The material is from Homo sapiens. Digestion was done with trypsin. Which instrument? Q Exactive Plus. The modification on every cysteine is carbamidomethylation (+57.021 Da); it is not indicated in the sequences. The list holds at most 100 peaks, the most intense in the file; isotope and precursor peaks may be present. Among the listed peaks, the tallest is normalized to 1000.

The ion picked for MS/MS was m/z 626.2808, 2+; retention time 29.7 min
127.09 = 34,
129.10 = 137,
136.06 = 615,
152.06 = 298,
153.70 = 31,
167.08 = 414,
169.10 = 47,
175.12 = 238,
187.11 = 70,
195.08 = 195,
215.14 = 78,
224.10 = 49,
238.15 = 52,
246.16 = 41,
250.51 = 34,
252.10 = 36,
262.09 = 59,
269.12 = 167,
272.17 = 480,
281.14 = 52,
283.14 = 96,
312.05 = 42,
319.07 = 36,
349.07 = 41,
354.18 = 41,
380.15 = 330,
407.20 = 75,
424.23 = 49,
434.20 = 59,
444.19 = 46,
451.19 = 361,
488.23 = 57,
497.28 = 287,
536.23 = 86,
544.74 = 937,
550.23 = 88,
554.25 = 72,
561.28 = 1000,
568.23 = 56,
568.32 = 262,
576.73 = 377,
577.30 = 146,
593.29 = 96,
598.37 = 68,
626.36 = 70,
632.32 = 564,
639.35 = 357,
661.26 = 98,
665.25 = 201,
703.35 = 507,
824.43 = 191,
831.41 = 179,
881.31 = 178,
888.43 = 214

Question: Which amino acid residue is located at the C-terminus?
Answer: Arginine, symbol R.

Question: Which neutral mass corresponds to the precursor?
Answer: Using (m/z − 1.00728) × 2, the mass is 1250.547 Da.

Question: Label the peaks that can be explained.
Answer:
| m/z | ion |
|---|---|
| 175.12 | y1 +R |
| 246.16 | y2 +A |
| 561.28 | y5 +PAM[Oxidation] |
| 632.32 | y6 +A |
| 703.35 | y7 +A |
| 831.41 | y8 +Q |
| 888.43 | y9 +G |
| 497.28 | y5-CH4SO |
| 568.32 | y6-CH4SO |
| 639.35 | y7-CH4SO |
| 824.43 | y9-CH4SO |
| 568.23 | y11-NH3++ |
| 169.10 | b2-H3PO4 |
| 577.30 | parent-H3PO4++ |
| 283.14 | internal PGQ |
| 354.18 | internal PGQA |

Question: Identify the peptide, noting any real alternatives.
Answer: VS[Phospho]PGQAAPAM[Oxidation]AR
Match confidence: 99%

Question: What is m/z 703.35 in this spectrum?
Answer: The signal at m/z 703.35 is annotated y7: the last 7 residues (AAPAMAR), charge 1+.

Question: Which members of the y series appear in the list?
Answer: y1, y2, y5, y6, y7, y8 and y9.

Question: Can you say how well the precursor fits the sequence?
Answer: Compared with the calculated m/z (626.2812), the error amounts to -0.7 ppm.

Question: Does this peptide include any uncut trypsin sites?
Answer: Count: 0.